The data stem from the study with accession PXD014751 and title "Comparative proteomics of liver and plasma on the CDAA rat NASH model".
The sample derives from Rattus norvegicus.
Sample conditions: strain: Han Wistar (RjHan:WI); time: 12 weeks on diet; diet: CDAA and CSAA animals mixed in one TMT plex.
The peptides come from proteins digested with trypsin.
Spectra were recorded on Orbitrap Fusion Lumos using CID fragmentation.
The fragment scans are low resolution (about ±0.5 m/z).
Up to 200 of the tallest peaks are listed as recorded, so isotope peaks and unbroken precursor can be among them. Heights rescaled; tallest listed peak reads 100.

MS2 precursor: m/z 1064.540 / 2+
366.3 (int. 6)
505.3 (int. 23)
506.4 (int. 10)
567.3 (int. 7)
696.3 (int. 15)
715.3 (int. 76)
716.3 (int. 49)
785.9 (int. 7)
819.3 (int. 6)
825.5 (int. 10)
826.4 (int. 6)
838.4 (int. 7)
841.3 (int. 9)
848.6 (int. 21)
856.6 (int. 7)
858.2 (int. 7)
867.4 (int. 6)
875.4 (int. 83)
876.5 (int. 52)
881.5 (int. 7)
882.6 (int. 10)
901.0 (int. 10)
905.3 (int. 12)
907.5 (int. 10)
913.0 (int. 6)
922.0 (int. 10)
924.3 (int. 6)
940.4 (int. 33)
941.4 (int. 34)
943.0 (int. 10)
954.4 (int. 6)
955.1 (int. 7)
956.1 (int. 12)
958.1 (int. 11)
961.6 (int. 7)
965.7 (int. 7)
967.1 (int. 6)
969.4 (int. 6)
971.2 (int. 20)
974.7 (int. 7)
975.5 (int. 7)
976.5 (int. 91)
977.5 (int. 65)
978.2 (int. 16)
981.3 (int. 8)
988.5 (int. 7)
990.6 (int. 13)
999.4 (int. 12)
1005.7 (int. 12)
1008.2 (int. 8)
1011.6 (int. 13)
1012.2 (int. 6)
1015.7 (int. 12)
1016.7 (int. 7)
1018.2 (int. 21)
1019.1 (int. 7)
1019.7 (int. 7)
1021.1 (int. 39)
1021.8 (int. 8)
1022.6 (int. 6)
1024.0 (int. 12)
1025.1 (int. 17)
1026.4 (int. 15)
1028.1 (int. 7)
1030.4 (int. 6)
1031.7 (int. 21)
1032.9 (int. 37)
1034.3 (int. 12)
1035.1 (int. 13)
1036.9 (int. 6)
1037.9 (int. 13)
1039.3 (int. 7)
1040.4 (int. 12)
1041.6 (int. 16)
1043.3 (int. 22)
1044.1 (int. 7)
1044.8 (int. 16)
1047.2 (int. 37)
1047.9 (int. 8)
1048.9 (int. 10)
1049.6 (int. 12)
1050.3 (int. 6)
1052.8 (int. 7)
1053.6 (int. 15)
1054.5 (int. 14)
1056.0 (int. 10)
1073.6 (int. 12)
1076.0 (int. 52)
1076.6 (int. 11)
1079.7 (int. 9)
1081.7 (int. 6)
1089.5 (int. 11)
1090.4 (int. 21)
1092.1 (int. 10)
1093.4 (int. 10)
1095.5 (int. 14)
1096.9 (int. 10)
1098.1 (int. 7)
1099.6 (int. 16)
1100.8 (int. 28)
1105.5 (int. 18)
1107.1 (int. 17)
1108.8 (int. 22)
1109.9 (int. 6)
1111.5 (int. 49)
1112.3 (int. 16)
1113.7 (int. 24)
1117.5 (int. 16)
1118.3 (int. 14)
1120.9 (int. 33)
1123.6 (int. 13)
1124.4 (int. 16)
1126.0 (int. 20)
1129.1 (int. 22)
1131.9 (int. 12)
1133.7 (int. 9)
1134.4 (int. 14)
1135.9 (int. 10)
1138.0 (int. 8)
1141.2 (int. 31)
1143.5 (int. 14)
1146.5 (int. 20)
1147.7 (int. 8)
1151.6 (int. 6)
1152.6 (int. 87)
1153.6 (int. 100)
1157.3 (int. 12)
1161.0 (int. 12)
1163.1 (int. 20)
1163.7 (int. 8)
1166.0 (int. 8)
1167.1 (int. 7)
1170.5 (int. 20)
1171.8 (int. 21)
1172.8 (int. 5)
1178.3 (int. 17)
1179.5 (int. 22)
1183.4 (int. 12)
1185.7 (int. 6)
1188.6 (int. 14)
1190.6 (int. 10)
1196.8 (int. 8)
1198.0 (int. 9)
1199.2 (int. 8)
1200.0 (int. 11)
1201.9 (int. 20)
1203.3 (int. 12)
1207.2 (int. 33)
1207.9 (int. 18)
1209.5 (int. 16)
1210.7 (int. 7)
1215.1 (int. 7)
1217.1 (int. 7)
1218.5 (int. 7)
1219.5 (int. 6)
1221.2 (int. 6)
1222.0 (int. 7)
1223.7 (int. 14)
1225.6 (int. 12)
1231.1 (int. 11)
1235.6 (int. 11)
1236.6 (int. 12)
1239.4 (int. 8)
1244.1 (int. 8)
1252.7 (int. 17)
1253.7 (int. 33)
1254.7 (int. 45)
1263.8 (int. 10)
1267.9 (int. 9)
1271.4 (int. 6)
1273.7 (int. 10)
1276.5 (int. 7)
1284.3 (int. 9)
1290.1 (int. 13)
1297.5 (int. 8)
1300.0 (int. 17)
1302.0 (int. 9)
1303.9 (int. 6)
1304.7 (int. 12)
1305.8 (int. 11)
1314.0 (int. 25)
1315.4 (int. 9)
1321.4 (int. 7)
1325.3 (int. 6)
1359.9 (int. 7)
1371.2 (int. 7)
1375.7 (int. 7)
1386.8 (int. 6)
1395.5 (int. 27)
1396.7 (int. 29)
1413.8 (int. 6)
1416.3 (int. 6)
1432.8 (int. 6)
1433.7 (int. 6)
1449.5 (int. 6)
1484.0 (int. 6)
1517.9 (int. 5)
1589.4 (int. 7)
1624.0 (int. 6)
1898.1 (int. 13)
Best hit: [+42.0106]-AVQLLEEDLVTC[+57.0215]PIC[+57.0215]LGR [0.90]
Modifications: acetylation on the N-terminus, carbamidomethylation on C12 and carbamidomethylation on C15 | Formula: C91H154N24O30S2 | Explained intensity: 21% | Cleavages seen: 10 of 17 | Measured neutral mass: 2127.065 Da
Fragment assignments:
505.3 → y4
506.4 → y4 13C
567.3 → b5
696.3 → b6
715.3 → y6
825.5 → b7
826.4 → b7 13C
875.4 → y7
876.5 → y7 13C
940.4 → b8
976.5 → y8
977.5 → y8 13C
1008.2 → y17 2+
1053.6 → b9
1152.6 → b10
1188.6 → y10
1235.6 → b11-H2O
1253.7 → b11
1413.8 → b12
1432.8 → y12
1433.7 → y12 13C